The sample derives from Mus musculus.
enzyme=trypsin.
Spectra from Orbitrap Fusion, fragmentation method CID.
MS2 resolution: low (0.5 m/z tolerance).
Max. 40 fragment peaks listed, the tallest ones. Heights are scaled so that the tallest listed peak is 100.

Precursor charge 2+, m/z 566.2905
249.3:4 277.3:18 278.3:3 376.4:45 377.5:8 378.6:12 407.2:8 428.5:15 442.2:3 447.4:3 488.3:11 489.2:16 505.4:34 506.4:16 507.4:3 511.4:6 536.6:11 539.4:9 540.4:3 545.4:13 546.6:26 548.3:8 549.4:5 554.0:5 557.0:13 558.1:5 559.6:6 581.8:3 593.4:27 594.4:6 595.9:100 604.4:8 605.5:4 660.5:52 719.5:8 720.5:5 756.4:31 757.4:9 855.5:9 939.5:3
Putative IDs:
1. FEVYGC[+57.0215]K[+229.1629] | 95%
Modifications: carbamidomethylation on C6 and a TMT 6/10/11-plex tag on K7
Mass error: +2.8 ppm
Bonds covered: 3 of 6
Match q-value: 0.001
Organism: Mus musculus
Neutral mass: 1130.566 Da
Peak assignments: 249.3 is a2, 277.3 is b2, 376.4 is y1 or b3, 428.5 is y5++, 511.4 is a4, 536.6 is y2, 539.4 is b4, 540.4 is b4 isotope, 593.4 is y3, 594.4 is y3 isotope, 756.4 is y4 or b6, 855.5 is y5